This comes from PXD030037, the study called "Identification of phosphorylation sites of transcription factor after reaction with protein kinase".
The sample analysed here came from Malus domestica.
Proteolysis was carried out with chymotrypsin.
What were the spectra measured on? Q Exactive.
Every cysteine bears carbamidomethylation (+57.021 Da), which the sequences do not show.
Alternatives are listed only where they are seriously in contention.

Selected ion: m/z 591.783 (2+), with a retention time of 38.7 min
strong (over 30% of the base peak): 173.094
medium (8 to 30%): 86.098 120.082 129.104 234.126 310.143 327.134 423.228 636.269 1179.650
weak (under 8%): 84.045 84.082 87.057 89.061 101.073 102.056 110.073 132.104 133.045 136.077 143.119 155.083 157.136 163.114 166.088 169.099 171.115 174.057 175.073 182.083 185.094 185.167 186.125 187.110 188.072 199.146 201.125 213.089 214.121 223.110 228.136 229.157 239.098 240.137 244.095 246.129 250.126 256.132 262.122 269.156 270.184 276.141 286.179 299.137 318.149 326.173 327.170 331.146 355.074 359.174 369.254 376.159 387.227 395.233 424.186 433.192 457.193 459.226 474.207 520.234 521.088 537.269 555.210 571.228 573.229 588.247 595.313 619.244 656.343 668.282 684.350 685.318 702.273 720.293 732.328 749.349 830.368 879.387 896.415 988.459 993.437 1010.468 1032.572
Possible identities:
#1 NFPDNPPDIPG (confident, 99%)
Modified residues: none | Molecular formula: C53H75N13O18 | Share of listed intensity explained: 54% | Cleavages seen: 6 of 10 | Observed mass: 1181.551 Da
What each peak is:
  173.094 y2
  286.179 y3
  595.313 y6
  262.122 b2
  359.174 b3
  474.207 b4
  588.247 b5
  1010.468 b9
  155.083 y2-18
  993.437 b9-17
  87.057 a1
  234.126 a2
  185.094 int. PD-28
  213.089 int. PD
  310.143 int. PPD
  326.173 int. PDI
  327.134 int. PDN
  423.228 int. PPDI
  424.186 int. PDNP
  636.269 int. PDNPPD
  86.098 imm. L/I
  120.082 imm. F